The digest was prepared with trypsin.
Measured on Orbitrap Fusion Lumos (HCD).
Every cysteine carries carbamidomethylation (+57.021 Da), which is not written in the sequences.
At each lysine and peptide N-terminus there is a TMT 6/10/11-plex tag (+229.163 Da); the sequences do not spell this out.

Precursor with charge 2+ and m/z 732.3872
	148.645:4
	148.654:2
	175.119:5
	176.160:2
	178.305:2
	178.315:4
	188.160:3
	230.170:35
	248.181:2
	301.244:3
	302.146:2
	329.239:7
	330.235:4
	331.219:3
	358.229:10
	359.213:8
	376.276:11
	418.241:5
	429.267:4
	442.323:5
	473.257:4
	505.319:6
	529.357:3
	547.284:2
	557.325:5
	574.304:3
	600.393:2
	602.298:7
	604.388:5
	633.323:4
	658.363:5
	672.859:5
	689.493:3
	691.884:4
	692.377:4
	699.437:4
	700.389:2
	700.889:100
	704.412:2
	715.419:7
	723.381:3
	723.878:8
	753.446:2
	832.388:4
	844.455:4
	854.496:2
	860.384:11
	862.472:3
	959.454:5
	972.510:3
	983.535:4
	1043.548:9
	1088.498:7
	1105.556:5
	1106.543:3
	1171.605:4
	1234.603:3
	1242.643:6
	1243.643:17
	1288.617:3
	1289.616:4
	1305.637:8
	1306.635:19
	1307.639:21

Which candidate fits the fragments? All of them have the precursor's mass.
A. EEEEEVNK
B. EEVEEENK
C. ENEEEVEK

Choose C, ENEEEVEK. Matched b and y fragment ions: 4 for A, 4 for B and 11 for C.

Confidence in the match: 99%
Peak assignments: 376.276 y1, 505.319 y2, 604.388 y3, 862.472 y5, 1105.556 y7, 359.213 b1, 473.257 b2, 602.298 b3, 860.384 b5, 959.454 b6, 1088.498 b7, 715.419 y4-18, 844.455 y5-18, 331.219 a1, 574.304 a3, 832.388 a5, 723.381 p-18^2, 723.878 p-17^2, 230.170 intact tag